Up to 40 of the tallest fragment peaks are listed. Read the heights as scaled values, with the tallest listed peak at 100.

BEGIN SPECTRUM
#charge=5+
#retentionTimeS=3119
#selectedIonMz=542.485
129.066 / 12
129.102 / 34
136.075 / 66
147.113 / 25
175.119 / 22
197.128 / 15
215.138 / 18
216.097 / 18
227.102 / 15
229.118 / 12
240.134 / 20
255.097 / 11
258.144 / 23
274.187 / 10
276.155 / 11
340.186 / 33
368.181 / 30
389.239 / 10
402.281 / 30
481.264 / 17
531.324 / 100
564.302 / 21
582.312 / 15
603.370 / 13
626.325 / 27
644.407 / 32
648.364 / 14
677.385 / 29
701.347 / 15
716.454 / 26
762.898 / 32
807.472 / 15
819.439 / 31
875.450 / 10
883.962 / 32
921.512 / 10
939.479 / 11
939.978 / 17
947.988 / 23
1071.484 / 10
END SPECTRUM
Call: TNEKVELQELNDRFANYIEKVR
Confidence: almost certain, 99%
PTMs: none
Calculated mass: 2707.3929 Da
Share of listed intensity explained: 59%
Bond coverage: 14 of 21
Explained peaks: imm(Y) = 136.075 | y1 = 175.119 | b2 = 216.097 | int VE = 229.118 | int EK-H2O = 240.134 | int EK = 258.144 | y2 = 274.187 | y3 = 402.281 | y4 = 531.324 | y5 = 644.407 | y10^2+ = 648.364 | b6 = 701.347 | y12^2+ = 762.898 | y6 = 807.472 | y13^2+ = 819.439 | y14-NH3^2+ = 875.450 | y14^2+ = 883.962 | y7 = 921.512 | y15-NH3^2+ = 939.479 | y15-NH3^2+ 13C = 939.978 | y15^2+ = 947.988

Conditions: In terms of species, the sample is from Homo sapiens. The sample: clinical group: histologically normal; time: fetal; material: heart; extract: basic reversed-phase peptide fractionation; method: basic reversed-phase fractionation, LTQ Orbitrap Elite; fraction: 07. The proteins had been digested by trypsin. Spectra were acquired by HCD fragmentation.